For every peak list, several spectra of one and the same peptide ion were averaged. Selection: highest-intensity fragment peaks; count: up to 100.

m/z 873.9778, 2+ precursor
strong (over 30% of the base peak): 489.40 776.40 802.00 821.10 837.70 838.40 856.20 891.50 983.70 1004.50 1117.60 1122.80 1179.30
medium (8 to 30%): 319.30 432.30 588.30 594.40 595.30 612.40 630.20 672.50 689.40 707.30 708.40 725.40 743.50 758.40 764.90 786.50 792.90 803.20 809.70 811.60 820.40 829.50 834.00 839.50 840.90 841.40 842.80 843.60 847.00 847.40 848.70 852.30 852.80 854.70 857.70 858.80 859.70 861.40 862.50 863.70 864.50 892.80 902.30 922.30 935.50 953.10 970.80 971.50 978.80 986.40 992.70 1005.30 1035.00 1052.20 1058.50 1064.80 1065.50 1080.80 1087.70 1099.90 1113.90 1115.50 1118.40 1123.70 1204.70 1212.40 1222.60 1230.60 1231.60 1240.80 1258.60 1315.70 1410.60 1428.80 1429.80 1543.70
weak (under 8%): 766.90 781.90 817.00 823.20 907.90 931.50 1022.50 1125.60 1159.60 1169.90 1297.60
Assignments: 432.30 is y4, 489.40 is y5 +G, 588.30 is y6 +V, 689.40 is y7 +T, 776.40 is y8 +S, 891.50 is y9 +D, 1004.50 is y10 +L, 1117.60 is y11 +L, 1230.60 is y12 +L, 630.20 is b6, 743.50 is b7 +L, 971.50 is b9 +LD, 1058.50 is b10 +S, 1159.60 is b11 +T, 1258.60 is b12 +V, 1315.70 is b13 +G, 1428.80 is b14 +L, 758.40 is y8-H2O, 612.40 is b6-H2O, 725.40 is b7-H2O, 838.40 is b8-H2O, 1297.60 is b13-H2O, 1118.40 is y11 13C, 1231.60 is y12 13C, 1429.80 is b14 13C
Rank 1: LSTSQLLLDSTVGLDGK
Estimated confidence: 0.99
Other candidates: none
PTMs: none
Chemical formula: C75H131N19O28
Matched intensity: 33%
Backbone bonds with an ion: 10 of 16
From protein: Septin homolog spn3 (spn3, P48008)
Residues: 284-300
Taxon: Schizosaccharomyces pombe
Residues the ladder does not order: L1-Q5, D15-K17

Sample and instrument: Origin (species): Schizosaccharomyces pombe. MS/MS fragmentation: CID. The fragment scans are low resolution (about ±0.5 m/z).